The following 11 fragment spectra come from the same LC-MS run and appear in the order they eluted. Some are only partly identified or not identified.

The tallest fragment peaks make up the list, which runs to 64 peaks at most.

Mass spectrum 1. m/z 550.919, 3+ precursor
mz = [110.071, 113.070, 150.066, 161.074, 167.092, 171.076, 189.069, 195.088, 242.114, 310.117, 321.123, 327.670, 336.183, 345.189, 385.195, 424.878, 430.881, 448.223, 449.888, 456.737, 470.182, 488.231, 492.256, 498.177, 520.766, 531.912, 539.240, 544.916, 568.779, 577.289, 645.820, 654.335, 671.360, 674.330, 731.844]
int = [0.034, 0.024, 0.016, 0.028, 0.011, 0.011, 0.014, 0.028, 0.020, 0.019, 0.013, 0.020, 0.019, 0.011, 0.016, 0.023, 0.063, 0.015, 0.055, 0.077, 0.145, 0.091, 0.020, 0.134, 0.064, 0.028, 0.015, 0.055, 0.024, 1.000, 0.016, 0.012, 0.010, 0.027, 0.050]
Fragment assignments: 577.29 -> y12 2+, 470.18 -> a5, 498.18 -> b5, 488.23 -> y15 3+, 456.74 -> y9 2+, 520.77 -> y11 2+, 449.89 -> y14 3+, 544.92 -> p-H2O 3+, 731.84 -> y15 2+, 110.07 -> H immonium, 531.91 -> y16 3+, 161.07 -> a2, 195.09 -> internal-GH, 674.33 -> y14 2+, 568.78 -> y12-NH3 2+, 492.26 -> y10 2+, 242.11 -> internal-P[Oxidation]GA, 327.67 -> y6-NH3 2+, 310.12 -> internal-DGH, 336.18 -> y6 2+, 645.82 -> y13 2+, 448.22 -> y9-NH3 2+, 189.07 -> b2, 654.34 -> y6-NH3, 167.09 -> internal-GH-CO, 171.08 -> internal-P[Oxidation]G, 345.19 -> y3, 671.36 -> y6
Leading candidate: GMDGHP[Oxidation]GAP[Oxidation]GAP[Oxidation]GRP[Oxidation]GR
How sure: 75%
Alternatives: none of these (25%)

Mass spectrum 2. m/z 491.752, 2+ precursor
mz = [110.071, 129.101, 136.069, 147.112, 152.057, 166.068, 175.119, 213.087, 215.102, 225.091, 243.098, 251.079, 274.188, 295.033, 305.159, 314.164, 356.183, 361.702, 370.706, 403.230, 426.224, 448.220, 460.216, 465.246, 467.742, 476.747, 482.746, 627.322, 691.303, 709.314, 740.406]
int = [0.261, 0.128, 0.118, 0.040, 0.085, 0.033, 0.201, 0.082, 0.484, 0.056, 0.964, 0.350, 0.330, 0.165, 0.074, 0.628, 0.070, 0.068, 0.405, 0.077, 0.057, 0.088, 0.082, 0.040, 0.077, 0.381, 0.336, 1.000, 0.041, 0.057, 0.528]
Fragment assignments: 627.32 -> y5, 243.10 -> b2, 314.16 -> y5 2+, 740.41 -> y6, 215.10 -> a2, 370.71 -> y6 2+, 482.75 -> p-H2O 2+, 274.19 -> y2, 110.07 -> H immonium, 175.12 -> y1, 403.23 -> y3, 305.16 -> y5-H2O 2+, 356.18 -> b3, 361.70 -> y6-H2O 2+, 426.22 -> y7-H2O 2+, 709.31 -> b6, 691.30 -> b6-H2O
Leading candidate: [Delta:H(2)C(2)]-SEIHSEVR
How sure: 85%
Alternatives: none of these (15%)
PTMs: an acetaldehyde adduct on the N-terminus
From protein: Ground-like domain-containing protein (HPBE_LOCUS11975, A0A3P8CQW0)

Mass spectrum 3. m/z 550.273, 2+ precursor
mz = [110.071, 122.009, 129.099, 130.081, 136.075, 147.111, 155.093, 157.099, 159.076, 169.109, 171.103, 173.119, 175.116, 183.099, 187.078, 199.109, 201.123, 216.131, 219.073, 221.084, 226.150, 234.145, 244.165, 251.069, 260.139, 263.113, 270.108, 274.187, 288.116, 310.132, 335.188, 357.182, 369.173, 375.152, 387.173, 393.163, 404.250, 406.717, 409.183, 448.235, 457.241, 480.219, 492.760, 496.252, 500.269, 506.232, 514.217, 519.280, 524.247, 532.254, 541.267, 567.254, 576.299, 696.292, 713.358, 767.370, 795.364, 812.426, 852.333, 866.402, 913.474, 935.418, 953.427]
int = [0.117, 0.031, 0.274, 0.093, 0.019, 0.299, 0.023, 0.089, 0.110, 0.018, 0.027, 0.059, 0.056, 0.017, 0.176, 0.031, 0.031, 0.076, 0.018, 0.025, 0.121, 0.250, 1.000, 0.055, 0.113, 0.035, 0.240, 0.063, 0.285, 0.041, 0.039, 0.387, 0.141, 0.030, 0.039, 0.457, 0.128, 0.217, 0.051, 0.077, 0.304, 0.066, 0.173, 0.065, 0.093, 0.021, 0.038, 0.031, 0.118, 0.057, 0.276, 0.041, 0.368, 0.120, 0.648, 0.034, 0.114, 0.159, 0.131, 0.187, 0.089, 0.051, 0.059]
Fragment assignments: 713.36 -> y7, 357.18 -> y7 2+, 576.30 -> y6, 457.24 -> y9 2+, 147.11 -> y1, 288.12 -> b3, 541.27 -> p-H2O 2+, 234.15 -> y2, 270.11 -> b3-H2O, 406.72 -> y8 2+, 866.40 -> b9, 492.76 -> y10 2+, 812.43 -> y8, 369.17 -> b4-H2O, 404.25 -> y4, 696.29 -> b7, 524.25 -> b5, 110.07 -> H immonium, 795.36 -> b8, 260.14 -> y5 2+, 159.08 -> a2, 913.47 -> y9, 448.24 -> y9-H2O 2+, 496.25 -> a5, 953.43 -> b10, 409.18 -> internal-VHGD, 935.42 -> b10-H2O, 767.37 -> a8, 519.28 -> y5, 201.12 -> internal-TV, 506.23 -> b5-H2O
Leading candidate: DATVHGDVASK
How sure: 99%
PTMs: none
From protein: protein disulfide-isomerase (HPBE_LOCUS6202, A0A183FHF8)

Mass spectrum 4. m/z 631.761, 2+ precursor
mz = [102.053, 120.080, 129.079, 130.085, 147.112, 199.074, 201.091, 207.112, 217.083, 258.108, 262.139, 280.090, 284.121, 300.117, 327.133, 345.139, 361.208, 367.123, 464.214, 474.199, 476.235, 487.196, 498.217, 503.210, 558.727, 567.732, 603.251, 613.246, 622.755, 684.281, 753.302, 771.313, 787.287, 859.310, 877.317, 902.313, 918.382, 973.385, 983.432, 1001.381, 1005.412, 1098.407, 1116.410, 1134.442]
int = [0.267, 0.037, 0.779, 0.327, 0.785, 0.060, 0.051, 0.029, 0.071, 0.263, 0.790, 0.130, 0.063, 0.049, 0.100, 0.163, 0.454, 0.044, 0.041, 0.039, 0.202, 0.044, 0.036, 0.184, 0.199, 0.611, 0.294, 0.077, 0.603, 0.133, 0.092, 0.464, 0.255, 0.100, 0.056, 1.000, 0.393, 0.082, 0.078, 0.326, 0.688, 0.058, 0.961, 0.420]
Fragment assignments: 902.31 -> b9, 1116.41 -> b11, 262.14 -> y2, 147.11 -> y1, 1005.41 -> y9, 567.73 -> y10 2+, 622.76 -> p-H2O 2+, 771.31 -> y7, 361.21 -> y3, 918.38 -> y8, 130.09 -> y1-NH3, 1001.38 -> b10, 603.25 -> y11 2+, 258.11 -> b3, 787.29 -> b8, 476.24 -> y4, 558.73 -> y10-H2O 2+, 503.21 -> y9 2+, 345.14 -> b4, 684.28 -> y6, 327.13 -> b4-H2O, 753.30 -> y7-H2O, 973.39 -> a10, 613.25 -> y5, 217.08 -> internal-ES, 1098.41 -> b11-H2O, 474.20 -> b5-H2O, 120.08 -> F immonium
Leading candidate: GAESFSADDVDK and a sodium ion in place of a proton (+21.982 Da), position not fixed by the fragments
How sure: 90%
From protein: GLOBIN domain-containing protein (HPBE_LOCUS14590, A0A183G0G6)

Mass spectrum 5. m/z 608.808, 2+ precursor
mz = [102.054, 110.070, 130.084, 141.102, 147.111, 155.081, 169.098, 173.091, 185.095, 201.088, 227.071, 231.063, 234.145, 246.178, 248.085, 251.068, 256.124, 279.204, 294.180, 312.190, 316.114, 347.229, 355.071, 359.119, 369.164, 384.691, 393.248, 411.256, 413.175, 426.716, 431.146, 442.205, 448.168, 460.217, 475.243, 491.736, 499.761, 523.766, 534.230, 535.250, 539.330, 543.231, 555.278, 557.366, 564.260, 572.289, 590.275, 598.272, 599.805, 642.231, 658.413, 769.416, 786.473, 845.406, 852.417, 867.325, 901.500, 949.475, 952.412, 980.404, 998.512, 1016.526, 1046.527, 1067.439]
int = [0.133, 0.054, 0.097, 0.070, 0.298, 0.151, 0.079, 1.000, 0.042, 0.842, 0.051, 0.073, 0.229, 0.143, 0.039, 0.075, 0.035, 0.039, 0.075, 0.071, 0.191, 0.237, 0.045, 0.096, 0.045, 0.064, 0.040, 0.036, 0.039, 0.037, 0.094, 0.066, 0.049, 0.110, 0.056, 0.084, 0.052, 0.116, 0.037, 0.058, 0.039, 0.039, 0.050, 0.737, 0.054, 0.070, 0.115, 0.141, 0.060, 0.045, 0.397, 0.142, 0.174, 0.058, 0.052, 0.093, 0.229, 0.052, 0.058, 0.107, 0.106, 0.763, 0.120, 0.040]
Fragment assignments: 173.09 -> a2, 201.09 -> b2, 1016.53 -> y9, 557.37 -> y5, 658.41 -> y6, 147.11 -> y1, 347.23 -> y3, 901.50 -> y8, 316.11 -> b3, 786.47 -> y7, 246.18 -> y2, 102.05 -> E immonium, 998.51 -> y9-H2O, 359.12 -> internal-DDQ, 294.18 -> internal-TPL-H2O, 231.06 -> internal-DD, 312.19 -> internal-TPL, 599.81 -> p-H2O 2+, 499.76 -> y9-H2O 2+, 642.23 -> b6-H2O
Leading candidate: AEDDQTPLTVK
How sure: 99%
PTMs: none
From protein: Inhibitor_I29 domain-containing protein (HPBE_LOCUS856, A0A183F3W3)

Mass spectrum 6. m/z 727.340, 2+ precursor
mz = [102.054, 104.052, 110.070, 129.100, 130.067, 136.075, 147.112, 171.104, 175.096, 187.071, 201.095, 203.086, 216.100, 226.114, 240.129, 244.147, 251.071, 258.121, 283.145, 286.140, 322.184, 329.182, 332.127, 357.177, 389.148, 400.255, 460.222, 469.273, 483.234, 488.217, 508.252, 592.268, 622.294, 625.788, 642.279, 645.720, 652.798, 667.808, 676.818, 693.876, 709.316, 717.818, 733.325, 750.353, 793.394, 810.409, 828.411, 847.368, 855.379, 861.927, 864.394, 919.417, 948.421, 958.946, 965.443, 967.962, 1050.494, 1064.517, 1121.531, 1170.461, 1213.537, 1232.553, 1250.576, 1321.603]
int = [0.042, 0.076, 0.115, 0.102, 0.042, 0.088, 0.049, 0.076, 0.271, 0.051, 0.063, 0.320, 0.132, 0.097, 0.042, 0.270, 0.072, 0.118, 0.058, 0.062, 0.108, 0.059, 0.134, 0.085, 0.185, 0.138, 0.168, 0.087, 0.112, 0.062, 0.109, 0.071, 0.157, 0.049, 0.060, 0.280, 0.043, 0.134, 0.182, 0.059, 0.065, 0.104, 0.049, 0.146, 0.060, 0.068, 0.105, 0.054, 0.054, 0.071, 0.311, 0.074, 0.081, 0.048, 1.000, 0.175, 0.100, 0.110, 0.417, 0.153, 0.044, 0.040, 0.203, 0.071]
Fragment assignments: 965.44 -> y8, 1121.53 -> y10, 203.09 -> b2, 864.39 -> y7, 1250.58 -> y11, 389.15 -> b4, 460.22 -> a5, 622.29 -> y5, 750.35 -> y6, 332.13 -> b3, 216.10 -> internal-TN, 1064.52 -> y9, 508.25 -> y4, 322.18 -> y2, 717.82 -> p-H2O 2+, 357.18 -> internal-AEGV, 948.42 -> y8-NH3, 104.05 -> M immonium, 1321.60 -> y12, 488.22 -> b5, 286.14 -> internal-EGV, 847.37 -> y7-NH3, 187.07 -> internal-EG, 733.33 -> y6-NH3, 625.79 -> y11 2+, 652.80 -> y12-NH3 2+, 102.05 -> E immonium, 1232.55 -> y11-H2O
Leading candidate: MAEGVTNQNGEFR with an M+1 precursor
How sure: 90%
PTMs: none
From protein: Transthyretin-like family protein (HPBE_LOCUS11644, A0A183FU24)

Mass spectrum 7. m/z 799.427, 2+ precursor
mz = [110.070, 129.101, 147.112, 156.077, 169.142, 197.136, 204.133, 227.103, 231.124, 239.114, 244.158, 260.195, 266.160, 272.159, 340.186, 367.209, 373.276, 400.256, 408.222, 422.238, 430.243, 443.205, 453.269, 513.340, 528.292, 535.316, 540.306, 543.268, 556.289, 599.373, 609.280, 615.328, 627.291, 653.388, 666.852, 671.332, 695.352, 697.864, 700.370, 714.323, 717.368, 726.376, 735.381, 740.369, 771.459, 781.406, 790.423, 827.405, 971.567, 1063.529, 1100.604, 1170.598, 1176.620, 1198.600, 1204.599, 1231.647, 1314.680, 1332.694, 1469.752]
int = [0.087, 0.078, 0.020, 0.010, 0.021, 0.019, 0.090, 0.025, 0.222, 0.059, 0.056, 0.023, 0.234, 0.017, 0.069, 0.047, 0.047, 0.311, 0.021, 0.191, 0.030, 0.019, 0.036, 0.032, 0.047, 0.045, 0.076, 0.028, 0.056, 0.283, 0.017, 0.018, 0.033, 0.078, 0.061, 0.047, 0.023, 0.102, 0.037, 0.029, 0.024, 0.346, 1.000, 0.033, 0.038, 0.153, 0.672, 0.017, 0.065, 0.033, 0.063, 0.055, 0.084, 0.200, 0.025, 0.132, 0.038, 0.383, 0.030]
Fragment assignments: no assignments
Leading candidate: none found

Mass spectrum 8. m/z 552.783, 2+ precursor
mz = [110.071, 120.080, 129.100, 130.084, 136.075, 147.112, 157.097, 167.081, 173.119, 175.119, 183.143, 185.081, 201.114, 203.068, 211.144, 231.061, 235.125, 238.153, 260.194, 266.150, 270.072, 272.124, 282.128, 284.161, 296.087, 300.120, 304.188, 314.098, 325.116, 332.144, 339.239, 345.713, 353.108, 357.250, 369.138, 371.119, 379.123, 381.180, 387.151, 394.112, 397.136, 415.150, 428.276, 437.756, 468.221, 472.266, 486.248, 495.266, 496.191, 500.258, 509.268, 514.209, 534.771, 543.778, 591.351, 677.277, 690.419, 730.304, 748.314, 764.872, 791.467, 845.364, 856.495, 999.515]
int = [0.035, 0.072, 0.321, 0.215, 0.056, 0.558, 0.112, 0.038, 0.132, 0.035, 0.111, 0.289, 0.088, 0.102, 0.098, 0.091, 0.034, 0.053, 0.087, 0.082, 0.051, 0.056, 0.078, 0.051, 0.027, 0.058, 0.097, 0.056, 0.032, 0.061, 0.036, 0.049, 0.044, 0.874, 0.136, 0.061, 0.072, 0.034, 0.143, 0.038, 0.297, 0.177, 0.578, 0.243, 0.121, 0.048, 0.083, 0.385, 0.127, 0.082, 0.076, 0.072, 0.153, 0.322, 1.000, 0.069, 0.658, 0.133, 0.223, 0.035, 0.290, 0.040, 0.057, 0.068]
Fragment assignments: 591.35 -> y5, 357.25 -> y3, 690.42 -> y6, 147.11 -> y1, 495.27 -> y9 2+, 543.78 -> p-H2O 2+, 129.10 -> y1-H2O, 397.14 -> b4-H2O, 791.47 -> y7, 437.76 -> y8 2+, 748.31 -> b7, 130.08 -> y1-NH3, 415.15 -> b4, 387.15 -> a4, 730.30 -> b7-H2O, 203.07 -> a2, 211.14 -> internal-PI, 231.06 -> b2, 260.19 -> y2, 266.15 -> internal-T[Dehydrated]TV-H2O, 514.21 -> b5, 677.28 -> b6, 300.12 -> internal-DT[Dehydrated]T, 856.50 -> y8-H2O, 314.10 -> b3, 136.08 -> Y immonium, 284.16 -> internal-T[Dehydrated]TV, 345.71 -> y6 2+, 845.36 -> b8, 339.24 -> y3-H2O, 296.09 -> b3-H2O
Leading candidate: DDT[Dehydrated]TVYAPIK
How sure: 90%
PTMs: dehydration on T3
From protein: Col_cuticle_N domain-containing protein (HPBE_LOCUS9890, A0A183FQ99)

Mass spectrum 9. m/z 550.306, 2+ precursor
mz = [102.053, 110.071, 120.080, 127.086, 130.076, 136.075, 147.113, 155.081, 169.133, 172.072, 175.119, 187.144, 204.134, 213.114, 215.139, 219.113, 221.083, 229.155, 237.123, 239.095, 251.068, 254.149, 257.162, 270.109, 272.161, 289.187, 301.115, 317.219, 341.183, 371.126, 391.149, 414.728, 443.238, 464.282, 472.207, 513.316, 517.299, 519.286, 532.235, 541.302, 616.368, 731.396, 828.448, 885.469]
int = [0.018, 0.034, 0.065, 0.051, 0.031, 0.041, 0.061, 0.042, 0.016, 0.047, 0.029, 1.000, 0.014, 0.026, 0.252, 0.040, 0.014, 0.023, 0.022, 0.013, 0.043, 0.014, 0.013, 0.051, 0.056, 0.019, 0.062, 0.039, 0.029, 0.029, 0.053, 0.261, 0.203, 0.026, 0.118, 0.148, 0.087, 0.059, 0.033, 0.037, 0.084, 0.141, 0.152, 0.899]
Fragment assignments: 187.14 -> a2, 885.47 -> y9, 414.73 -> y8 2+, 215.14 -> b2, 443.24 -> y9 2+, 828.45 -> y8, 731.40 -> y7, 517.30 -> y5, 616.37 -> y6, 147.11 -> y1, 272.16 -> b3, 270.11 -> internal-GPD, 127.09 -> internal-GP-CO, 155.08 -> internal-GP, 317.22 -> y3, 541.30 -> p-H2O 2+, 254.15 -> b3-H2O
Leading candidate: TLGPDVEAGLK
How sure: 99%
PTMs: none
From protein: Lipocln_cytosolic_FA-bd_dom domain-containing protein (HPBE_LOCUS12866, A0A183FWN1)

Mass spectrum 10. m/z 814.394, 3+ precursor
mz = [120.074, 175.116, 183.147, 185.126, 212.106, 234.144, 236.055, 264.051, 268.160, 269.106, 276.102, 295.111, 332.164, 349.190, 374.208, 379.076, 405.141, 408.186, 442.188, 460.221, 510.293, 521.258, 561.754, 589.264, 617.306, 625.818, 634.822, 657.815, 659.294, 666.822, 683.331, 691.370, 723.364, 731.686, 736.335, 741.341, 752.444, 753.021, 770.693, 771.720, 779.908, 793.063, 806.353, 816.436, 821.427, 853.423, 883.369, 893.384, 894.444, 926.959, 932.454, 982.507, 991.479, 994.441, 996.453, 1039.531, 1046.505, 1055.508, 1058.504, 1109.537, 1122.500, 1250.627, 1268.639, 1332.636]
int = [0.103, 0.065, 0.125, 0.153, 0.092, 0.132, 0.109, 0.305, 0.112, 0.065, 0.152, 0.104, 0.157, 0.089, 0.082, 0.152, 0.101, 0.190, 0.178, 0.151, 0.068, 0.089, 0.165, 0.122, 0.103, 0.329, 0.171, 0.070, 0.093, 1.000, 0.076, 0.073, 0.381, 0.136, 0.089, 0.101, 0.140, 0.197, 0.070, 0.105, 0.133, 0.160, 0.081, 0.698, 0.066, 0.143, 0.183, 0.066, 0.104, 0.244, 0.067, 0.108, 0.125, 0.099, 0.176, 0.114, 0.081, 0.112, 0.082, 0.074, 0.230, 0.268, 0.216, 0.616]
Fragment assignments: 666.82 -> y12 2+, 1332.64 -> y12, 723.36 -> y13 2+, 1122.50 -> y10, 1268.64 -> y12-CH4SO, 753.02 -> y19 3+, 883.37 -> b7, 996.45 -> b8, 634.82 -> y12-CH4SO 2+, 561.75 -> y10 2+, 793.06 -> p-CH4SO 3+, 185.13 -> b2, 779.91 -> y14 2+, 994.44 -> y8, 659.29 -> y5, 1058.50 -> y10-CH4SO, 1109.54 -> b9, 691.37 -> y13-CH4SO 2+, 657.82 -> y12-H2O 2+, 175.12 -> y1
Leading candidate: LAMQEFM[Dioxidation]ILPIGATSFHEAM[Oxidation]R
How sure: 45%
Alternatives: LAM[Dioxidation]QEFMILPIGATSFHEAM[Oxidation]R (40%); none of these (15%)
The site of the modification is ambiguous.
From protein: Enolase (HPBE_LOCUS19274, A0A183GB30)

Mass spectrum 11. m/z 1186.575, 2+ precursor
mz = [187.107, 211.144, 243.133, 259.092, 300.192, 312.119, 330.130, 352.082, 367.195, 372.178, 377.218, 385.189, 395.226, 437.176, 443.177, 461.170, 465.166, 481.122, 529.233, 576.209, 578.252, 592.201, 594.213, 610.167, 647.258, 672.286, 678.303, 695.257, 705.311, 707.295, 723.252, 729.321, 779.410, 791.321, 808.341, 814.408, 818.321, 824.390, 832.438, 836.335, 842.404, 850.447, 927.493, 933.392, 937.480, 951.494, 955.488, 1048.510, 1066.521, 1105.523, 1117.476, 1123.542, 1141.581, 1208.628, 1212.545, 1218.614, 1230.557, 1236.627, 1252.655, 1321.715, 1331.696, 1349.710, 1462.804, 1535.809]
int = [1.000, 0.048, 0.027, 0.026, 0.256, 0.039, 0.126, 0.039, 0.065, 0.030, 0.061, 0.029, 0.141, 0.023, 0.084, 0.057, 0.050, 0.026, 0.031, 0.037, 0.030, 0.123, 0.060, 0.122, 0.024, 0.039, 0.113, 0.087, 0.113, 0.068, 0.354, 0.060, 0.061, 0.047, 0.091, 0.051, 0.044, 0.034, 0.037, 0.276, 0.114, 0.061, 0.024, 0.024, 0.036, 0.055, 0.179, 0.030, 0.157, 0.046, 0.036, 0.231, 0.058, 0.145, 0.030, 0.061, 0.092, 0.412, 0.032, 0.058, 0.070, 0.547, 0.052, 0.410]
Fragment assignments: 187.11 -> y2, 1535.81 -> y15, 723.25 -> b6, 836.34 -> b7, 300.19 -> y3, 395.23 -> internal-LPPS, 330.13 -> b3, 610.17 -> b5, 1230.56 -> b11, 808.34 -> a7, 695.26 -> a6, 1141.58 -> y11, 461.17 -> b4, 465.17 -> internal-AMC[Methylthio]I, 211.14 -> internal-LP, 818.32 -> b7-H2O, 312.12 -> b3-H2O, 352.08 -> internal-AMC[Methylthio], 1117.48 -> b10, 1212.55 -> b11-H2O, 385.19 -> internal-PWT, 259.09 -> b2, 481.12 -> internal-EAMC[Methylthio], 933.39 -> b8
Leading candidate: EEAMC[Methylthio]ILPPSLPWTATDGILPA with an M+1 precursor
How sure: 99%
PTMs: methylthio (MMTS) blocking on C5
From protein: Venom allergen/ancylostoma secreted protein-like 3 isoform 1 (G4XWX0)

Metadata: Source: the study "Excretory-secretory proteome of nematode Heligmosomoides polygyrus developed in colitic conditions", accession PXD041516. The sample originates from Heligmosomoides polygyrus bakeri. L4 larvae collected 6 days post infection, cultured in vitro by sex; excretory-secretory proteins trypsin digested; LC-MS/MS on LTQ Orbitrap Elite (HCD); Mascot search against NCBInr Nematoda. The enzyme used for digestion was trypsin. MS used: LTQ Orbitrap Elite.